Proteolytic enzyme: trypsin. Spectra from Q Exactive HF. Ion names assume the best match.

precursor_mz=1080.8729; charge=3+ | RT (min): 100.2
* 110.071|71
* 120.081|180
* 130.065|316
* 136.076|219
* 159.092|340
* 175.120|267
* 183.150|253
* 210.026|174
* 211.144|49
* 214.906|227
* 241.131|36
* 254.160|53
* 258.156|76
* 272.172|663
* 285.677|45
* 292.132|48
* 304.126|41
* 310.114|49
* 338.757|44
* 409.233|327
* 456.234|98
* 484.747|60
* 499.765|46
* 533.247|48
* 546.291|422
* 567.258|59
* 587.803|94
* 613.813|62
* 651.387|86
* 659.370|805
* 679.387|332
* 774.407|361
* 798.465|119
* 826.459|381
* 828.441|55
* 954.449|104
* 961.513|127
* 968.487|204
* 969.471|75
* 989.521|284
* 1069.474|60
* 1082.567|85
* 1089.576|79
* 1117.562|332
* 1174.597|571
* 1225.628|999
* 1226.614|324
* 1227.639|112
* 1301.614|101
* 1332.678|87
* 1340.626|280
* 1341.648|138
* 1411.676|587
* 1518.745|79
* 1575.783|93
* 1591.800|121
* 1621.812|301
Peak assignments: y11 1225.628 | y5 659.370 | y2 272.172 | y13 1411.676 | b11 1174.597 | y4 546.291 | b8 826.459 | y6 774.407 | Imm-W 159.092 | b7 679.387 | b10 1117.562 | y3 409.233 | y15 1621.812 | b9 989.521 | y12 1340.626 | y1 175.120 | int. PI-CO 183.150 | Imm-Y 136.076 | y8 968.487 | Imm-F 120.081 | a8 798.465 | y7++ 456.234 | b11++ 587.803 | b14 1518.745 | a10 1089.576 | b2 258.156 | Imm-H 110.071 | y8++ 484.747 | y2-H2O 254.160 | int. PI 211.144 | int. GHD 310.114 | b2-NH3 241.131
Leading candidate: RTPPAGVFYQGWSATPIAN(+0.98)GSLGHDIHHPR - 90%
Modifications: deamidation on N19
Theoretical neutral mass: 3239.6013 Da
Share of listed intensity explained: 77%
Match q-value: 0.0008
Residues whose order the peaks leave open: R1-T2, P3-V7, W12-A14, P16-I17, G20-L22